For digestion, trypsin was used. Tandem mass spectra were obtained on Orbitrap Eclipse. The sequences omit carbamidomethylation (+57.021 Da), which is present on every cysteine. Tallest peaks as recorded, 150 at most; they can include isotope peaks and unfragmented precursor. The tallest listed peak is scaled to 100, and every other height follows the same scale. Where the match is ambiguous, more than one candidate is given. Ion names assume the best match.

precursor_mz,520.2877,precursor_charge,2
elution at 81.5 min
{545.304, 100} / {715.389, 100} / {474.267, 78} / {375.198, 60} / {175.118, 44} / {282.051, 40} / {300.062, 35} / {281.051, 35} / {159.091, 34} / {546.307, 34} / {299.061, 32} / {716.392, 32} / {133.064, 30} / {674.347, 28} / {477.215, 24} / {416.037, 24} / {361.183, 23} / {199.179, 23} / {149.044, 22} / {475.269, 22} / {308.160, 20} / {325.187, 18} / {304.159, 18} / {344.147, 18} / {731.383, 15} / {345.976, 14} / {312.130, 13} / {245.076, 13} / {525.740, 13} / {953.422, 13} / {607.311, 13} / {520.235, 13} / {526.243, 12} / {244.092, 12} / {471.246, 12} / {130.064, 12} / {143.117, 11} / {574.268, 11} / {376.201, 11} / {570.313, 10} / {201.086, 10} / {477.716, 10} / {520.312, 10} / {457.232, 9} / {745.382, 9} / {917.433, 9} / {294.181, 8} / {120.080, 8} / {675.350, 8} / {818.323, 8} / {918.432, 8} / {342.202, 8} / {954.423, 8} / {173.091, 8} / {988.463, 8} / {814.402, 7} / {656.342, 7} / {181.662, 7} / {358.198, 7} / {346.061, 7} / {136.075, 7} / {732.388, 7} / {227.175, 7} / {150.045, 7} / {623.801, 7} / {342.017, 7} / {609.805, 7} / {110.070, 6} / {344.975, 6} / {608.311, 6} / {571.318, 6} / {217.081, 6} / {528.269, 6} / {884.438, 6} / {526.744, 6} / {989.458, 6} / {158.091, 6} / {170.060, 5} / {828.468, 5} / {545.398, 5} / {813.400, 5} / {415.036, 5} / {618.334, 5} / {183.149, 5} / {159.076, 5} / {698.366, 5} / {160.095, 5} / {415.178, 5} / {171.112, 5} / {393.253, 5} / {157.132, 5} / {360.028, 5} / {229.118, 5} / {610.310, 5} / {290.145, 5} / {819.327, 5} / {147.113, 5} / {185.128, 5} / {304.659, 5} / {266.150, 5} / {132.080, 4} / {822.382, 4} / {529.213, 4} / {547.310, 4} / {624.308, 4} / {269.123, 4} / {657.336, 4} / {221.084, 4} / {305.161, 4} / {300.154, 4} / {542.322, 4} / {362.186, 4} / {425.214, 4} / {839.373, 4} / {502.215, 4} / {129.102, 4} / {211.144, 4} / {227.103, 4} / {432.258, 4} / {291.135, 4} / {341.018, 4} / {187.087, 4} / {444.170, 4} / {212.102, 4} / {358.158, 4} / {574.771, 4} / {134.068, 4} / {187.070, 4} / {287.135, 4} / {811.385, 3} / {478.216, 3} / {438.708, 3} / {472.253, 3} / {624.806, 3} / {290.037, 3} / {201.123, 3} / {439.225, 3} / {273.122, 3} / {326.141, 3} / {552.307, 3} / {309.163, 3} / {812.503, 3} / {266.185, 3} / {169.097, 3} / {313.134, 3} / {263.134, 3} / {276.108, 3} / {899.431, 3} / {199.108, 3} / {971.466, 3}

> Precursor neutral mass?
Applying (m/z − 1.00728) × 2 yields 1038.561 Da.

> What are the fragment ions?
[(175.118, "y1 +R"), (432.258, "y4 +SGL"), (618.334, "y5 +W"), (715.389, "y6 +P"), (358.198, "y6++"), (828.468, "y7 +I"), (212.102, "b2 +NP"), (325.187, "b3 +I"), (158.091, "y1-NH3"), (698.366, "y6-NH3"), (308.160, "b3-NH3"), (159.091, "Imm-W"), (160.095, "Imm-W isotope"), (309.163, "b3-NH3 isotope"), (716.392, "y6 isotope")]

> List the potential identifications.
NPIPWSGLR - 0.99
Apparently also in the isolation window: LLDEVAGDAEAVAER/3 at m/z 519.93, with b2 227.175, y2 304.159, b3 342.202, y3 375.198, b4 471.246, y4 474.267, y5 545.304, b5 570.313, y6 674.347, y7 745.382, b8 813.400, b9 884.438, y9 917.433, y10 988.463